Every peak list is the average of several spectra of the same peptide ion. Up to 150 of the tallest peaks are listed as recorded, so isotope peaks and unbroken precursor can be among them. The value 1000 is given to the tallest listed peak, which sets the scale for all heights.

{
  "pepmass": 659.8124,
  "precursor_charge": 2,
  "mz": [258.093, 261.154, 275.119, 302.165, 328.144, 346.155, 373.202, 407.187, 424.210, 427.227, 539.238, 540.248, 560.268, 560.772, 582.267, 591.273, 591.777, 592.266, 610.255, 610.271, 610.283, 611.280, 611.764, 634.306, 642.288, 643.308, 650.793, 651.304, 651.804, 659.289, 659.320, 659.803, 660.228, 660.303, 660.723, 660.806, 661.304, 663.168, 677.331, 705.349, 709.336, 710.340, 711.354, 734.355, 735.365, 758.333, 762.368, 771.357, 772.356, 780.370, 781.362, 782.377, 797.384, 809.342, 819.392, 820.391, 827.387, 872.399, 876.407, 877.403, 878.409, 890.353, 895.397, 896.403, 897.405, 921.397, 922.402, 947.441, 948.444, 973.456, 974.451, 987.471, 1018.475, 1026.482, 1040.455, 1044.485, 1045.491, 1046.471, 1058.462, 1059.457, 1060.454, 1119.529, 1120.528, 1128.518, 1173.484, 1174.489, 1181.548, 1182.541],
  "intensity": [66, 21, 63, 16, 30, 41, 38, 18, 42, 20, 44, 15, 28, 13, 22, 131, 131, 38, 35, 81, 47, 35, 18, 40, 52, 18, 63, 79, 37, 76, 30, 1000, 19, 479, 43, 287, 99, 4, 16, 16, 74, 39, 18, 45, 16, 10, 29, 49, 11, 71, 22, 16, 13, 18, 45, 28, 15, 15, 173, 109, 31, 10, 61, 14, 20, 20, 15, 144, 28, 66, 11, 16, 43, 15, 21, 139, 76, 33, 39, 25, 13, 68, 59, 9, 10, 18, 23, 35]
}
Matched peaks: 261.154 y2 +NK, 424.210 y3 +Y, 539.238 y4 +N(+0.98), 610.283 y5 +A, 872.399 y7 +YV, 973.456 y8 +T, 1044.485 y9 +A, 1181.548 y10 +H, 591.273 y10++, 275.119 b2 +HH, 346.155 b3 +A, 610.271 b5 +TY, 709.336 b6 +V, 780.370 b7 +A, 895.397 b8 +N(+0.98), 1058.462 b9 +Y, 407.187 y3-NH3, 1026.482 y9-H2O, 582.267 y10-H2O++, 328.144 b3-H2O, 592.266 b5-H2O, 762.368 b7-H2O, 1040.455 b9-H2O, 650.793 p-H2O++, 651.304 p-NH3++, 659.803 p++, 540.248 y4 13C, 591.777 y10++ 13C, 611.280 y5 13C, 651.804 p-NH3++ 13C, 660.303 p++ 13C, 660.806 p++ 13C2, 661.304 p++ 13C3, 710.340 b6 13C, 711.354 b6 13C2, 781.362 b7 13C, 782.377 b7 13C2, 896.403 b8 13C, 974.451 y8 13C, 1045.491 y9 13C, 1059.457 b9 13C, 1060.454 b9 13C2
Suggested sequence: HHATYVAN(+0.98)YNK
Assignment confidence: 0.99
Next best: nothing close
Mods: deamidation on N8; Formula: C59H83N17O18; Theoretical neutral mass: 1317.6102 Da; Matched intensity: 69%; Species: Zea mays; Order not shown by the fragments: N10-K11

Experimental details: Species of origin: Zea mays. These are CID spectra.